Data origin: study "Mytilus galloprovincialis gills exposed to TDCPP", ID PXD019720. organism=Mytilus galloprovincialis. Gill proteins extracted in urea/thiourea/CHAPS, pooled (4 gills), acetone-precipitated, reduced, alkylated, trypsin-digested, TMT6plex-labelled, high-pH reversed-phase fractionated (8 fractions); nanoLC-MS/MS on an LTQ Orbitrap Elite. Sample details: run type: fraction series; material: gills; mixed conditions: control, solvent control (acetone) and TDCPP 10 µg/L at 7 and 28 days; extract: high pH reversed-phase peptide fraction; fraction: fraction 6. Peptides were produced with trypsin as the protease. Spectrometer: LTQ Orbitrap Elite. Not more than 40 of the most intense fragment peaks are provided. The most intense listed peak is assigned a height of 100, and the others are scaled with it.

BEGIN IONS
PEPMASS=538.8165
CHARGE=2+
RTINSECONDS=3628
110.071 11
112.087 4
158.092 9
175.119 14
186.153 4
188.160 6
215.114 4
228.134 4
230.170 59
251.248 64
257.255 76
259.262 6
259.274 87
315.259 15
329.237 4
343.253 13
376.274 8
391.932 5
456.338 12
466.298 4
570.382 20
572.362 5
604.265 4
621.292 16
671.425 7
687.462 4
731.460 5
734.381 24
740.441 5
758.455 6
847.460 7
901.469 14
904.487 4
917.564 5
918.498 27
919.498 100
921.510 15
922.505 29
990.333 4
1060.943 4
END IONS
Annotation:
| m/z | ion |
|---|---|
| 230.170 | tag ion |
| 734.381 | y7 |
| 570.382 | b3 |
| 621.292 | y6 |
| 315.259 | a1 |
| 175.119 | y1 |
| 343.253 | b1 |
| 456.338 | b2 |
| 158.092 | y1-17 |
| 671.425 | b4 |
| 758.455 | b5 |
| 740.441 | b5-18 |
| 215.114 | y2-17 |
| 604.265 | y6-17 |
| 112.087 | imm R-17 |
Possible sequences:
  [TMT6plex]-ILNTSSGR (confidence 0.99)
Mods: a TMT 6/10/11-plex tag on the N-terminus | Molecular formula: C42[13C]4H82N13[15N]O15 | Theoretical neutral mass: 1075.6189 Da | Source protein: 3-hydroxyisobutyrate dehydrogenase (MGAL_10B085375, A0A8B6EHW7) | Residues: 247-254 | Protein's organism: Mytilus galloprovincialis | Precursor neutral mass: 1075.618 Da | Order taken from the database: S6-G7